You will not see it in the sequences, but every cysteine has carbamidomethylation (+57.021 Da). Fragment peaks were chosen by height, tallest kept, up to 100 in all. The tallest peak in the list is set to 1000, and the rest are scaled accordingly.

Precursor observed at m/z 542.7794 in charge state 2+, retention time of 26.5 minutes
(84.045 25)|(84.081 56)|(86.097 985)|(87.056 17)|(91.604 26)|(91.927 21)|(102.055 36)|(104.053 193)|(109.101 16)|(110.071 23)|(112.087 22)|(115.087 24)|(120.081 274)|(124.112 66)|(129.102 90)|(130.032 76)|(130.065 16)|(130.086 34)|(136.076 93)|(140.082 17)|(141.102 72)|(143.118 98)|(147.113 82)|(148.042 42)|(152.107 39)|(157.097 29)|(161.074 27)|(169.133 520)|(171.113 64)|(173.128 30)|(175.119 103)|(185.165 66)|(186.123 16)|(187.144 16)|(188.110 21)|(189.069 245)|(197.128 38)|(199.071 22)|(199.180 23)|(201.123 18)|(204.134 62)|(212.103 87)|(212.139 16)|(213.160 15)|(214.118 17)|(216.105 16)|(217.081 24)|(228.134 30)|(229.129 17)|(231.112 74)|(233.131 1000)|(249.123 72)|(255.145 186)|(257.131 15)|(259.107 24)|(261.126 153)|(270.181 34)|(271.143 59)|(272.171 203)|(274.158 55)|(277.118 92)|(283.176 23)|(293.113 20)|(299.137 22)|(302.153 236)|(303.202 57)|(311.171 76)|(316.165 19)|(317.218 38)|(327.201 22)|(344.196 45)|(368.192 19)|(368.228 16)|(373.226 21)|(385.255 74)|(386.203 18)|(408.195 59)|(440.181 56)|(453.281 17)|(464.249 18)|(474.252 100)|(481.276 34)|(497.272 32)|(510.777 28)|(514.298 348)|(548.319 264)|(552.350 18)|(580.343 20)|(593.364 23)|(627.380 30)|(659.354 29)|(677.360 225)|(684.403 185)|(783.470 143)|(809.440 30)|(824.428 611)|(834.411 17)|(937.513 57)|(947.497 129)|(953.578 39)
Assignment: M(+15.99)IFEYLPR (secure, 99%)
Mods: oxidation on M1
Elemental formula: C51H77N11O13S
Error: +1.8 ppm
Matched intensity: 54%
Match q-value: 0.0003
Source protein: Aldehyde-alcohol dehydrogenase (Cthe_0423, A3DCI2)
Location: 688-695
Organism: Acetivibrio thermocellus
Measured neutral mass: 1083.544 Da
Residues the ladder does not order: none
Peak labels: 175.119 [y1], 272.171 [y2], 385.255 [y3], 548.319 [y4], 677.360 [y5], 824.428 [y6], 937.513 [y7], 261.126 [b2], 408.195 [b3], 255.145 [y2-NH3], 368.228 [y3-NH3], 659.354 [y5-H2O], 197.128 [b2-CH4SO], 344.196 [b3-CH4SO], 233.131 [a2], 510.777 [parent-CH4SO(2+)], 249.123 [internal FE-CO], 259.107 [internal FE-H2O], 277.118 [internal FE], 293.113 [internal EY], 440.181 [internal FEY], 84.045 [imm E-H2O], 86.097 [imm L/I], 102.055 [imm E], 104.053 [imm M], 112.087 [imm R-NH3], 120.081 [imm F], 136.076 [imm Y]
Further peaks fit a co-eluting peptide: MGIVGLPNVGK, charge 2, m/z 542.81; its peaks: 147.113 [y1], 189.069 [b2], 204.134 [y2], 302.153 [b3], 303.202 [y3], 514.298 [y5], 627.380 [y6], 684.403 [y7], 783.470 [y8], 953.578 [y10]

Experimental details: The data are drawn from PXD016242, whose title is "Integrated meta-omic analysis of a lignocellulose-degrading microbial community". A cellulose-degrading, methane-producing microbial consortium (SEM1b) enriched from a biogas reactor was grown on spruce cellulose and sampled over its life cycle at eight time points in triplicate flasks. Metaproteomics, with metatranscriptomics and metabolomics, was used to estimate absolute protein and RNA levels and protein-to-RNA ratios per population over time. Recorded for this sample: organism: SEM1b microbial consortium (Ruminiclostridium thermocellum, Coprothermobacter proteolyticus, Methanothermobacter thermautotrophicus and others); material: cells from culture; medium: spruce cellulose medium; time: 13 h. Enzymatic digestion was performed using trypsin. Fragmentation was carried out by HCD, with Q Exactive as the instrument.